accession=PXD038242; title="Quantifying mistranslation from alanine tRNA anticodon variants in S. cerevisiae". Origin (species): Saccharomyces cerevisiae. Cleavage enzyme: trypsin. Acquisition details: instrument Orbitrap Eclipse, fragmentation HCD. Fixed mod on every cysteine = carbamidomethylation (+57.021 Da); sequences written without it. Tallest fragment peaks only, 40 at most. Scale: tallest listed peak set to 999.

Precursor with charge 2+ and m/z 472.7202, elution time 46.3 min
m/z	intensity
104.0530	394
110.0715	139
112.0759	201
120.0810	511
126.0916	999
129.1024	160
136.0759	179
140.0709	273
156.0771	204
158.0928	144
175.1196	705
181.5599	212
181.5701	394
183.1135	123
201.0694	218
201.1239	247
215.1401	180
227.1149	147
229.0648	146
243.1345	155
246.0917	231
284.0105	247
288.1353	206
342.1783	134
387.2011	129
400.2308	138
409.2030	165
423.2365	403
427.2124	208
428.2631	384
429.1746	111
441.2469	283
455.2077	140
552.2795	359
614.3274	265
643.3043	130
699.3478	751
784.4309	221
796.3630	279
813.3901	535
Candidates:
#1 MNFETFR (high, 99%)
Modified residues: none; Chemical formula: C42H61N11O12S; Mass error: +3.9 ppm; Intensity explained: 40%; Species: Saccharomyces cerevisiae; Neutral mass: 943.426 Da; Order taken from the database: T5-F6
Peak annotations: imm. M 104.0530, imm. F 120.0810, y1-NH3 158.0928, y1 175.1196, b2-NH3 229.0648, b2 246.0917, y3 423.2365, y4 552.2795, y5 699.3478, y6-NH3 796.3630, y6 813.3901